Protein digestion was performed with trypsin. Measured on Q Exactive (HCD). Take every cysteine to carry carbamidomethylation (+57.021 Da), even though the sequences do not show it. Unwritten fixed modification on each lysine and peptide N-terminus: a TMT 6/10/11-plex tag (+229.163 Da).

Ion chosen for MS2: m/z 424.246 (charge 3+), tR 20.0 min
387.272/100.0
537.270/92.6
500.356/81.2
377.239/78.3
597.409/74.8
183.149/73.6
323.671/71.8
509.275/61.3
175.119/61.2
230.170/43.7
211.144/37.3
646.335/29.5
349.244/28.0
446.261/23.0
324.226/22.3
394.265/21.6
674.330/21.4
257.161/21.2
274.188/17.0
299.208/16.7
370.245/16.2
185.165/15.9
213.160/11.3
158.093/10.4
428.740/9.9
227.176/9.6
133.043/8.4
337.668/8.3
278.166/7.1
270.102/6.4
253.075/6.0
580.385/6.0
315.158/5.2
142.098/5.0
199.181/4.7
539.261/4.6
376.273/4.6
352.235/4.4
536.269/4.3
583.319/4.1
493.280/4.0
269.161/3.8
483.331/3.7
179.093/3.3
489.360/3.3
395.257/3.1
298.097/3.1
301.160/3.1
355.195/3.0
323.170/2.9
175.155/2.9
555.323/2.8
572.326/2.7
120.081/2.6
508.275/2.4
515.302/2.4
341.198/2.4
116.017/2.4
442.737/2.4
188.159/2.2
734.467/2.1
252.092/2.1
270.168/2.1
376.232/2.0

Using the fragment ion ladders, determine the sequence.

The precursor at m/z 424.246 with charge 3+ has a neutral mass of 1269.716 Da.

Beginning at water plus a proton (19.018), read the y ions from the C-terminus:
y1 175.119: +156.101 = R
y2 274.188: +99.069 = V
y3 387.272: +113.084 = L/I
y4 500.356: +113.084 = L/I
y5 597.409: +97.053 = P
y6 734.467: +137.058 = H
Gap from the last y ion to MH+: 536.26 = possibly C(+57.02) + F, after taking off the terminal +229.16 (order not shown)

b series (read from the N-terminus; start 1.007, a proton):
b1 377.239: +376.232 = F with the terminal +229.16
b2 537.270: +160.031 = C(+57.02)
b3 674.330: +137.060 = H

The spectrum matches FCHPILVR, whose calculated mass is 1269.722 Da. Note that the steps do not separate L from I.

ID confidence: firm
Ions assigned: 120.081 immonium F; 133.043 immonium C(cam); 158.093 y1-17; 175.119 y1; 183.149 int(PI-28); 185.165 int(LV-28); 199.181 int(IL-28); 211.144 int(PI); 213.160 int(LV); 227.176 int(IL); 230.170 cleaved tag; 257.161 y2-17; 270.102 int(CH-28); 274.188 y2; 298.097 int(CH); 299.208 y5^2; 324.226 int(PIL); 337.668 b3^2; 349.244 a1; 370.245 y3-17; 377.239 b1; 387.272 y3; 442.737 b5^2; 483.331 y4-17; 500.356 y4; 509.275 a2; 537.270 b2; 580.385 y5-17; 597.409 y5; 646.335 a3; 674.330 b3; 734.467 y6